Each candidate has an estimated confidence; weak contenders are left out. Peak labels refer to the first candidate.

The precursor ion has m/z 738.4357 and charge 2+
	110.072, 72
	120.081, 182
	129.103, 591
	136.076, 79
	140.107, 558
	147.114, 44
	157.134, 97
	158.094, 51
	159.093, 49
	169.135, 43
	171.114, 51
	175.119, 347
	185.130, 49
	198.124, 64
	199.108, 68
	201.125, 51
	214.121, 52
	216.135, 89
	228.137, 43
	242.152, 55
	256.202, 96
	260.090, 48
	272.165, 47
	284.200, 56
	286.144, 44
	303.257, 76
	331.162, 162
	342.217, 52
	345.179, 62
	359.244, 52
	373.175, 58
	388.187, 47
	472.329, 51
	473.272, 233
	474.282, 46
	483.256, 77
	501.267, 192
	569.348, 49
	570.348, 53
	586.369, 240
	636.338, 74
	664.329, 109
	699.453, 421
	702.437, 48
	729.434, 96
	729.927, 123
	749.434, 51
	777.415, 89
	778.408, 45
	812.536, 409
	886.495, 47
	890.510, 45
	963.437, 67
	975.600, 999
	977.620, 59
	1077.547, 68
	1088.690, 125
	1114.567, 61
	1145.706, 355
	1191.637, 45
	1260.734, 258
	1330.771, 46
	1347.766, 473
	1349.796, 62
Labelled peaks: y1 175.119, y2 359.244, y3 472.329, y4 586.369, y5 699.453, y6 812.536, y7 975.600, y8 1088.690, y9 1145.706, y10 1260.734, y11 1347.766, b2 216.135, b3 331.162, b4 388.187, b5 501.267, b6 664.329, b7 777.415, y1-NH3 158.094, y2-NH3 342.217, b2-H2O 198.124, b2-NH3 199.108, b5-H2O 483.256, a5 473.272, a6 636.338, precursor-H2O 2+ 729.434, precursor-NH3 2+ 729.927, internal GI 171.114, internal IN 228.137, internal SDG 260.090, internal SDGI 373.175, imm Y 136.076
First choice: KSDGIYIINLK[+56.0262]R (probable, 90%)
Modifications: propionylation on K11
Molecular formula: C67H114N18O19
Share of listed intensity explained: 65%
Precursor neutral mass: 1474.857 Da

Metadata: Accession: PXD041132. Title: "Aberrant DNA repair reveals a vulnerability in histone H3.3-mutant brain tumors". Biological source: Homo sapiens. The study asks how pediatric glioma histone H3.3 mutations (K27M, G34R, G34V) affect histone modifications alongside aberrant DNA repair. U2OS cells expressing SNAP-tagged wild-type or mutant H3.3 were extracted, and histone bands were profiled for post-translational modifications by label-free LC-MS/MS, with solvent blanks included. Enzymatic digestion was performed using trypsin. Mass spectrometer: Q Exactive HF. Fragmentation method: HCD.